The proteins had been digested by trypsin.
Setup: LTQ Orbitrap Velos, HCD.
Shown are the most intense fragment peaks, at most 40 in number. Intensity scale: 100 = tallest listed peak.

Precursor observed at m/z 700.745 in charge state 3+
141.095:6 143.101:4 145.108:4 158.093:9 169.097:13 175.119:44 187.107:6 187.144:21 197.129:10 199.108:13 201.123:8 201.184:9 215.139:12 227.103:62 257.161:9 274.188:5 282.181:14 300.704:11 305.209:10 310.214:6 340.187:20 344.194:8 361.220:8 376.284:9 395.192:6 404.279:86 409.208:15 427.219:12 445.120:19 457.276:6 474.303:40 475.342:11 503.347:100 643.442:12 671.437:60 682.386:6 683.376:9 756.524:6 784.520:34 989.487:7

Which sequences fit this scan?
{"(+304.21)-VVPALITLSSDPEISVR": "very high"}

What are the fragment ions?
y1-17 158.093
internal PA 169.097
y1 175.119
internal SV 187.107
internal IT-28 187.144
internal VP 197.129
internal PE-28 199.108
internal LS 201.123
internal IT 215.139
internal PE 227.103
y2-17 257.161
y2 274.188
internal PAL 282.181
cleaved tag 305.209
internal PEI 340.187
y3-17 344.194
y3 361.220
a1 376.284
b1 404.279
internal PEIS 427.219
y4-17 457.276
y4 474.303
b2 503.347
a4 643.442
b4 671.437
y6-18 682.386
y6-17 683.376
a5 756.524
b5 784.520
y9 989.487

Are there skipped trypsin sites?
It has none.

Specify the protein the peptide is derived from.
RAB11-binding protein RELCH (Relch, A0A8I5ZRA1, Rattus norvegicus), residues 1014 to 1030.